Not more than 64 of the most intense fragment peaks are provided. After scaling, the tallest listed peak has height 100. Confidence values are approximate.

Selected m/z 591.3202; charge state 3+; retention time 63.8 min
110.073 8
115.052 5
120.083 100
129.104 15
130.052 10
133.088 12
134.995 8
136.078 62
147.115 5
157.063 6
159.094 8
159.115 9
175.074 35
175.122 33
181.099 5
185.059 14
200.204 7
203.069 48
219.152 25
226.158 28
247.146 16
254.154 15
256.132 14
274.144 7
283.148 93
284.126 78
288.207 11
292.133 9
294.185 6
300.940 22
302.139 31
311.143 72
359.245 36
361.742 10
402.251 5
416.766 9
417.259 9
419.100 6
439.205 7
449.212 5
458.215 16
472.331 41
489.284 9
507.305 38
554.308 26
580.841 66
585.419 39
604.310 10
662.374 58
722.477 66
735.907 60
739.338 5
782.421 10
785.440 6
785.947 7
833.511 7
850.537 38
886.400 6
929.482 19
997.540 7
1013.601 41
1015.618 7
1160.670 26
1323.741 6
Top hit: DSVFYFYQHLIALR (0.99)
Calculated mass: 1770.9093 Da
Error: +16.6 ppm
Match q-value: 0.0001
Source protein: Alpha,alpha-phosphotrehalase (treC, A0A1D2LT62)
Location: 454-467
Observed mass: 1770.939 Da
Fragment ions:
110.073 8 immonium H
115.052 5 ?
120.083 100 immonium F
129.104 15 ?
130.052 10 ?
133.088 12 ?
134.995 8 ?
136.078 62 immonium Y
147.115 5 ?
157.063 6 ?
159.094 8 ?
159.115 9 ?
175.074 35 a2
175.122 33 y1
181.099 5 ?
185.059 14 b2-H2O
200.204 7 ?
203.069 48 b2
219.152 25 VF-CO internal
226.158 28 ?
247.146 16 VF internal
254.154 15 ?
256.132 14 ?
274.144 7 a3
283.148 93 FY-CO internal
284.126 78 b3-H2O
288.207 11 y2
292.133 9 YQ internal
294.185 6 ?
300.940 22 ?
302.139 31 b3
311.143 72 FY internal
359.245 36 y3
361.742 10 y6^2
402.251 5 ?
416.766 9 ?
417.259 9 y7-NH3^2
419.100 6 ?
439.205 7 FYQ internal
449.212 5 b4
458.215 16 FYF internal
472.331 41 y4
489.284 9 ?
507.305 38 y8^2
554.308 26 ?
580.841 66 y9^2
585.419 39 y5
604.310 10 ?
662.374 58 y10^2
722.477 66 y6
735.907 60 y11^2
739.338 5 ?
782.421 10 ?
785.440 6 y12^2
785.947 7 y12^2+i
833.511 7 y7-NH3
850.537 38 y7
886.400 6 ?
929.482 19 ?
997.540 7 ?
1013.601 41 y8
1015.618 7 ?
1160.670 26 y9
1323.741 6 y10

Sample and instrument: Experimental condition: material: bacterial cells; medium: meat simulation medium; time: exponential growth phase. Digest: trypsin. The peptide ions were fragmented by HCD; the mass spectrometer was Q Exactive HF-X.